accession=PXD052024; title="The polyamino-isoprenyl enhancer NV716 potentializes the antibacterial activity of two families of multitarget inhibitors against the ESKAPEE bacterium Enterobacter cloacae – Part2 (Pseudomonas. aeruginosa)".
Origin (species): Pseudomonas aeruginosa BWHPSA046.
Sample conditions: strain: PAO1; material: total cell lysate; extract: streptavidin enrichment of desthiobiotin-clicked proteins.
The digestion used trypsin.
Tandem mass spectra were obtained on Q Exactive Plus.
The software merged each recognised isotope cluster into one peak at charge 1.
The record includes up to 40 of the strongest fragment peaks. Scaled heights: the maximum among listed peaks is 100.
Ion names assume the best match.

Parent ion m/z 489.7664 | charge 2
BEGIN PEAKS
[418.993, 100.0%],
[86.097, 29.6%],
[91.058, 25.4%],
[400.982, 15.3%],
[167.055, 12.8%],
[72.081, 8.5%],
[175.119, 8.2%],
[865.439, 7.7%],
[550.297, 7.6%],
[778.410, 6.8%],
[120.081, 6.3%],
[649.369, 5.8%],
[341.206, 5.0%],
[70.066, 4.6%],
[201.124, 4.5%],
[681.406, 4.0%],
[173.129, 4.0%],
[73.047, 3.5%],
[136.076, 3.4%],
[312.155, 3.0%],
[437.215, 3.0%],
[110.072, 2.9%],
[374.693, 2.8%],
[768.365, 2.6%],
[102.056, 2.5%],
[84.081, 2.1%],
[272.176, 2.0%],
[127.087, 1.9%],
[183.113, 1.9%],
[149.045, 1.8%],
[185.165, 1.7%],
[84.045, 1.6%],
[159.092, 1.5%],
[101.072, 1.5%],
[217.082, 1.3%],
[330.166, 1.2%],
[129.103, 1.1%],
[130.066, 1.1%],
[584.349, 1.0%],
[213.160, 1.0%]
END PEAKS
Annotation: {"72.081": "imm V", "84.045": "imm E-18", "86.097": "imm L/I", "102.056": "imm E", "120.081": "imm F", "173.129": "a2", "175.119": "y1", "183.113": "b2-18", "201.124": "b2", "312.155": "b3-18", "330.166": "b3", "437.215": "y3", "550.297": "y4", "649.369": "y5", "778.410": "y6", "865.439": "y7"}
Best hit: LSEVLFDR
Chance of being right: 0.99
Modifications: none; Molecular formula: C44H71N11O14; Cleavages seen: 6 of 7; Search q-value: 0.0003; Observed mass: 977.518 Da; Residues the ladder does not order: F6-D7